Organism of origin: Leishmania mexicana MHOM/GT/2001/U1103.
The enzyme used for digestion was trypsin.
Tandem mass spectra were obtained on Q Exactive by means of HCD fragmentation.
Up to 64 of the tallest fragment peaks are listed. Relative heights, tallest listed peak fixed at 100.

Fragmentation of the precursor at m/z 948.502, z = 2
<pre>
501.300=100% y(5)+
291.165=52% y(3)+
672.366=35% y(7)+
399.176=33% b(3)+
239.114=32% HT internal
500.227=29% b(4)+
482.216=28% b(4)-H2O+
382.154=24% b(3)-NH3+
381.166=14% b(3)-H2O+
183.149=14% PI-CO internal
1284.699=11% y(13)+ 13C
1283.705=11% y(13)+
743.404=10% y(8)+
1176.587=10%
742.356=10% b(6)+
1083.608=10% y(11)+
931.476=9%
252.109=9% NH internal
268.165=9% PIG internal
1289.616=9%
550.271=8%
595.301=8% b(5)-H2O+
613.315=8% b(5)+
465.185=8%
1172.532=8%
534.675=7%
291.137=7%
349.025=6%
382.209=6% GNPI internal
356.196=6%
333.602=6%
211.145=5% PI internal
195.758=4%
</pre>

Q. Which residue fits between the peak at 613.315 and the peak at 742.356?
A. Taking the difference yields 129.041, in agreement with glutamate (E), residue mass 129.043.

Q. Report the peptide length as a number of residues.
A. The peptide is 18 residues long.

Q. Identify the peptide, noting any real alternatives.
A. FNHTIEALNLAGNPIGSK
Conf.: high, 99%

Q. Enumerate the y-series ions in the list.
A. y3, y5, y7, y8, y11 and y13.

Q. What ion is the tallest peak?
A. It is y(5)+ at m/z 501.300: the last 5 residues (PIGSK), charge 1+.